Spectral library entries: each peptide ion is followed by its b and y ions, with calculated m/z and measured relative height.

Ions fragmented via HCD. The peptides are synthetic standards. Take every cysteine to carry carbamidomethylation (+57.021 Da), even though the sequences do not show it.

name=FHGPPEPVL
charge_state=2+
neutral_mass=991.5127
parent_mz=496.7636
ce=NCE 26
peak_mz	Rel. Int. (%)	Annotation
132.102	17.79	y1
220.108	0.25	b4^2+
231.170	2.69	y2
268.634	4.19	b5^2+
285.135	5.65	b2
328.223	23.77	y3
333.156	7.18	b6^2+
342.156	2.86	b3
381.682	100.00	b7^2+
423.229	0.26	y8^2+
431.216	12.98	b8^2+
439.209	2.46	b4
457.266	0.48	y4
536.262	5.94	b5
554.318	0.26	y5
651.371	0.74	y6
665.304	87.94	b6
708.393	0.48	y7
762.357	3.64	b7
845.452	0.26	y8
861.425	24.96	b8
END

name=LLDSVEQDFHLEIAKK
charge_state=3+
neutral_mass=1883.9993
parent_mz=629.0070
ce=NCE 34
peak_mz	Rel. Int. (%)	Annotation
147.113	92.72	y1
227.175	83.84	b2
275.208	37.94	y2
342.202	16.56	b3
346.245	37.84	y3
459.329	20.08	y4
493.295	14.90	y8^2+
528.303	16.46	b5
550.809	35.16	y9^2+
588.372	17.52	y5
614.838	20.36	y10^2+
679.359	55.32	y11^2+
701.456	21.07	y6
728.893	23.32	y12^2+
772.409	46.04	y13^2+
829.923	100.00	y14^2+
838.515	29.59	y7
886.465	43.77	y15^2+
985.583	18.31	y8
1100.610	27.25	y9
1228.668	14.38	y10
1357.711	22.00	y11
END

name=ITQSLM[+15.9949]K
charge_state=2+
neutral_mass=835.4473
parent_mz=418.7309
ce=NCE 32
peak_mz	Rel. Int. (%)	Annotation
147.113	79.10	y1
215.139	54.20	b2
294.148	77.15	y2
407.232	24.10	y3
494.264	73.88	y4
622.323	37.16	y5
723.371	100.00	y6
END

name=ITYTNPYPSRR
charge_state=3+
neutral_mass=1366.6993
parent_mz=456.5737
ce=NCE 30
peak_mz	Rel. Int. (%)	Annotation
175.119	8.59	y1
215.139	8.80	b2
258.156	1.73	y4^2+
339.688	0.31	y5^2+
388.214	15.00	y6^2+
418.252	0.36	y3
445.236	11.57	y7^2+
495.759	21.75	y8^2+
515.305	7.17	y4
577.291	88.62	y9^2+
593.293	0.40	b5
627.815	100.00	y10^2+
678.368	1.25	y5
775.421	6.07	y6
889.464	1.71	y7
990.512	1.32	y8
END

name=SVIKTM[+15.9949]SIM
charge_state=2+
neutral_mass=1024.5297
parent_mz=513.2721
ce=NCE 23
peak_mz	Rel. Int. (%)	Annotation
150.058	79.98	y1
187.108	55.47	b2
263.142	8.80	y2
300.192	8.40	b3
382.205	9.08	b7^2+
420.222	11.76	y7^2+
438.747	18.04	b8^2+
598.258	8.12	y5
676.370	7.81	b6
726.352	34.06	y6
763.402	45.85	b7
839.437	100.00	y7
876.486	54.69	b8
END

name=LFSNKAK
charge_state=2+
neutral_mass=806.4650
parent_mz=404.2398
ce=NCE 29
peak_mz	Rel. Int. (%)	Annotation
147.113	12.05	y1
218.150	3.06	y2
261.160	10.18	b2
346.245	7.20	y3
347.698	12.29	y6^2+
460.288	6.27	y4
547.320	100.00	y5
694.388	61.72	y6
END

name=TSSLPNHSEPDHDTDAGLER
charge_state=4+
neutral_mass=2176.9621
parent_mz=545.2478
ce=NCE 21
peak_mz	Rel. Int. (%)	Annotation
175.119	0.77	y1
189.087	20.69	b2
276.119	1.42	b3
369.182	0.35	b7^2+
389.203	1.05	b4
409.186	0.46	y11^3+
434.862	0.39	b12^3+
473.204	1.20	b13^3+
474.267	1.47	y4
477.220	0.53	b9^2+
506.887	0.55	b14^3+
507.236	1.89	y9^2+
526.897	1.18	y14^3+
568.908	0.50	b16^3+
597.263	42.46	y16^3+
613.276	3.27	y11^2+
634.957	8.29	y17^3+
660.331	1.45	y6
663.968	100.00	y18^3+
677.797	0.78	y12^2+
692.979	23.52	y19^3+
721.313	1.84	y13^2+
761.379	1.97	y7
789.843	0.78	y14^2+
846.864	0.38	y15^2+
876.406	0.88	y8
881.369	0.50	b17^2+
895.390	3.41	y16^2+
END

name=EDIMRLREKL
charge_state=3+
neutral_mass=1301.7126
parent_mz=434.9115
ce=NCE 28
peak_mz	Rel. Int. (%)	Annotation
132.102	11.60	y1
245.077	3.07	b2
260.197	1.27	y2
329.716	0.58	y5^2+
457.747	1.77	b7^2+
473.287	32.08	y7^2+
522.269	20.48	b8^2+
529.829	38.09	y8^2+
545.341	0.95	y4
586.316	100.00	b9^2+
587.342	56.79	y9^2+
658.425	1.85	y5
END

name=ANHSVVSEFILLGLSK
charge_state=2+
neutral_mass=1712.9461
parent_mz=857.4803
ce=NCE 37
peak_mz	Rel. Int. (%)	Annotation
147.113	30.40	y1
186.087	4.33	b2
234.145	97.90	y2
323.146	93.55	b3
347.229	23.80	y3
404.250	100.00	y4
410.178	64.31	b4
486.233	11.94	b9^2+
509.247	33.52	b5
517.334	63.67	y5
542.775	5.11	b10^2+
608.315	35.47	b6
630.419	48.02	y6
695.347	7.39	b7
743.503	11.09	y7
764.940	2.78	y14^2+
824.390	24.90	b8
890.571	10.52	y8
971.458	49.80	b9
1019.614	6.69	y9
1084.542	23.46	b10
1106.646	21.84	y10
1197.626	9.45	b11
1205.714	17.64	y11
1304.782	9.34	y12
1391.814	9.62	y13
END

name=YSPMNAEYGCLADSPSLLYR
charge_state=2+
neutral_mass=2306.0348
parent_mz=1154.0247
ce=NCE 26
peak_mz	Rel. Int. (%)	Annotation
175.119	4.87	y1
251.103	0.41	b2
338.182	7.33	y2
348.155	0.33	b3
451.266	7.28	y3
479.196	2.04	b4
564.350	1.54	y4
593.239	2.85	b5
651.382	0.98	y5
664.276	6.79	b6
748.435	15.38	y6
793.319	8.17	b7
835.467	20.18	y7
914.930	1.63	y16^2+
950.494	14.72	y8
956.382	7.37	b8
980.451	0.25	y17^2+
1013.403	2.07	b9
1021.531	17.47	y9
1028.977	100.00	y18^2+
1072.493	3.87	y19^2+
1134.615	8.74	y10
1173.434	2.21	b10
1286.518	3.34	b11
1294.646	5.87	y11
1351.667	21.69	y12
1357.555	2.64	b12
1472.582	3.25	b13
1514.731	10.99	y13
1559.614	1.90	b14
1643.773	5.15	y14
1714.811	2.13	y15
1828.853	1.28	y16
1856.783	0.26	b17
END

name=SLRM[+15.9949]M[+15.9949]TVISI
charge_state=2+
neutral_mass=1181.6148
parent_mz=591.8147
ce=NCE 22
peak_mz	Rel. Int. (%)	Annotation
132.102	7.43	y1
201.123	16.11	b2
219.134	100.00	y2
332.218	22.86	y3
357.224	1.24	b3
376.675	3.41	b6^2+
426.209	41.99	b7^2+
431.286	0.87	y4
482.751	40.50	b8^2+
504.260	1.39	b4
526.267	44.70	b9^2+
651.295	2.53	b5
752.343	5.32	b6
851.411	59.72	b7
964.495	91.85	b8
982.506	1.75	y8
1051.527	8.09	b9
END